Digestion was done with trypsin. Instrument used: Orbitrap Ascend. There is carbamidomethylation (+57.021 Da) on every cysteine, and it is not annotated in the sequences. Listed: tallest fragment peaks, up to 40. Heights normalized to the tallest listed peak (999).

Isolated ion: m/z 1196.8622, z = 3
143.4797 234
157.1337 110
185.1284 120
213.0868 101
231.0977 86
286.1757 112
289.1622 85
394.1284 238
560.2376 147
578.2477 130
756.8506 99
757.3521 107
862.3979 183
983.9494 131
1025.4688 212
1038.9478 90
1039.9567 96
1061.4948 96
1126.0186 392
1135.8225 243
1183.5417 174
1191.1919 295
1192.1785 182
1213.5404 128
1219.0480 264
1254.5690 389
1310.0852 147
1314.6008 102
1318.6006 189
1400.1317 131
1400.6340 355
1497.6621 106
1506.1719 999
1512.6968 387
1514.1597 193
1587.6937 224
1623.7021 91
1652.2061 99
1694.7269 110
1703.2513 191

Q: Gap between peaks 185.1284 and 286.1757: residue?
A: Gap of 101.0473 observed, consistent with residue mass 101.0477 for threonine (T).

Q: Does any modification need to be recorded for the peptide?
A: Yep: dioxidation on M5.

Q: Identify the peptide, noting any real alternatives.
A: ALTEM(+31.99)PDYQAADERPNNQPTTSTYGTANTENR, probability 90%

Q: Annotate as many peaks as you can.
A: 157.1337 (a2), 185.1284 (b2), 213.0868 (int. PD), 231.0977 (int. TE), 286.1757 (b3), 289.1622 (y2), 394.1284 (int. TEM(+31.99)), 560.2376 (b5-H2O), 578.2477 (b5), 756.8506 (y14++), 757.3521 (y14++ isotope), 862.3979 (y8), 1025.4688 (y9), 1038.9478 (b18++), 1061.4948 (y19++), 1126.0186 (y20++), 1183.5417 (y21++), 1191.1919 (precursor-NH3+++), 1213.5404 (y11), 1219.0480 (y22++), 1254.5690 (y23++), 1310.0852 (y24-NH3++), 1314.6008 (y12), 1318.6006 (y24++), 1400.1317 (y25++), 1400.6340 (y25++ isotope), 1497.6621 (y27-NH3++), 1506.1719 (y27++), 1512.6968 (y14), 1587.6937 (y28++), 1623.7021 (b14), 1652.2061 (y29++)

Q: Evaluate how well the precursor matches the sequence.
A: Referenced to the computed m/z of 1196.8642, the error is -1.6 ppm.